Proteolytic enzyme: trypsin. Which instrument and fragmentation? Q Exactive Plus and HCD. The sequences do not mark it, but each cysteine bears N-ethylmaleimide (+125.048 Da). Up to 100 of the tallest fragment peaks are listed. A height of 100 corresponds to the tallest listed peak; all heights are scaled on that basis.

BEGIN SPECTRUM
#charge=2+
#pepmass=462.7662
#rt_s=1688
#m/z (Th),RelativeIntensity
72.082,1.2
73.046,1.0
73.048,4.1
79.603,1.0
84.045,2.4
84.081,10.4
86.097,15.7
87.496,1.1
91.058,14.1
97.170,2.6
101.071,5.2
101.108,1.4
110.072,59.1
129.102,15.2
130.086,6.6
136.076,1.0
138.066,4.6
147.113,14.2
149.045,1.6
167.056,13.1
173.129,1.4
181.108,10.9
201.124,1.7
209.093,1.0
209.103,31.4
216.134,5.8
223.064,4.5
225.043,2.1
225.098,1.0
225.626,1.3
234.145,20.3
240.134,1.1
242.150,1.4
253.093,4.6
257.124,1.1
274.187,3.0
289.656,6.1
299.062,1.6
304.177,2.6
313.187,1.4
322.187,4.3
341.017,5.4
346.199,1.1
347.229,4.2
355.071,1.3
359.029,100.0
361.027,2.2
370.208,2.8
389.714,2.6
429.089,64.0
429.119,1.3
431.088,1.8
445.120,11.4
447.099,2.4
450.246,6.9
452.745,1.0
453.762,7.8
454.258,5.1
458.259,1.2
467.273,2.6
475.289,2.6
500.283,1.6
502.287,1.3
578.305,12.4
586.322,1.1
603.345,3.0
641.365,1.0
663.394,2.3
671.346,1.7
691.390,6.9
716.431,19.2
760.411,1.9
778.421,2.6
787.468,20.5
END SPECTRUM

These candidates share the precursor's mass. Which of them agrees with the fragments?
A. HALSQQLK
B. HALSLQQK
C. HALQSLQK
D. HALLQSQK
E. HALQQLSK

E, that is, HALQQLSK. Matched b and y ions by option: 8 for A, 8 for B, 11 for C, 8 for D and 17 for E.

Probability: 0.99
Matched peaks: 84.045 (imm(Q-NH3)), 84.081 (imm(K-NH3)), 86.097 (imm(L/I)), 101.071 (imm(Q)), 101.108 (imm(K)), 110.072 (imm(H)), 129.102 (y1-H2O), 130.086 (y1-NH3), 147.113 (y1), 173.129 (int. LS-CO), 181.108 (a2), 201.124 (int. LS), 209.103 (b2), 216.134 (y2-H2O), 225.626 (b4++), 234.145 (y2), 242.150 (int. LQ), 257.124 (int. QQ), 289.656 (b5++), 304.177 (b3-H2O), 313.187 (int. ALQ), 322.187 (b3), 346.199 (b6++), 347.229 (y3), 370.208 (int. LQQ), 389.714 (b7++), 450.246 (b4), 453.762 (prec-H2O++), 454.258 (prec-NH3++), 458.259 (y4-NH3), 475.289 (y4), 578.305 (b5), 586.322 (y5-NH3), 603.345 (y5), 663.394 (a6), 691.390 (b6), 716.431 (y6), 760.411 (b7-H2O), 778.421 (b7), 787.468 (y7)